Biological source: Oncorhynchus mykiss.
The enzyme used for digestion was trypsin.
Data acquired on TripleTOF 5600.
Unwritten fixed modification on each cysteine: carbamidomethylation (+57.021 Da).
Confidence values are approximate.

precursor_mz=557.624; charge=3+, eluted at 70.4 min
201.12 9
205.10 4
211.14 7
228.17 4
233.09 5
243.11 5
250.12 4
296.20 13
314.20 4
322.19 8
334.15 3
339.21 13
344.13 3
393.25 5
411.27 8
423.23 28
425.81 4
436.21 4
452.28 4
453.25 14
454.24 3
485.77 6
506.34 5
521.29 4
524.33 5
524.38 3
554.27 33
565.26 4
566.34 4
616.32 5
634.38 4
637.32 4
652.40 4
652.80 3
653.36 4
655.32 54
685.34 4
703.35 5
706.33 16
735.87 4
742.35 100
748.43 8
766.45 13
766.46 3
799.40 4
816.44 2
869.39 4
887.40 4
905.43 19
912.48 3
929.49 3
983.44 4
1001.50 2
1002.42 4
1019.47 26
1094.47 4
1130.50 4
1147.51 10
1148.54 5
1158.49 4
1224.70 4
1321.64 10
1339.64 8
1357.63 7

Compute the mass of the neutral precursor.
1669.850 Da, which is the difference m/z − 1.00728 multiplied by 3.

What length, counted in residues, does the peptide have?
A total of 14 residues.

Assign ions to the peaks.
322.19 y_2, 423.23 y_3, 554.27 y_4, 655.32 y_5, 742.35 y_6, 905.43 y_7, 1019.47 y_8, 1147.51 y_9, 1357.63 y_11, 735.87 y_12 2+, 201.12 b_2, 314.20 b_3, 411.27 b_4, 524.33 b_5, 652.40 b_6, 766.45 b_7, 929.49 b_8, 637.32 y_5-H2O, 887.40 y_7-H2O, 1002.42 y_8-NH3, 1130.50 y_9-NH3, 565.26 y_9-H2O 2+, 1339.64 y_11-H2O, 393.25 b_4-H2O, 506.34 b_5-H2O, 634.38 b_6-H2O, 748.43 b_7-H2O, 912.48 b_8-NH3, 211.14 int. LP, 243.11 int. QN, 452.28 int. LPIQ

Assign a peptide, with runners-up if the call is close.
- ISLPIQNYSTMTFR [high, 99%]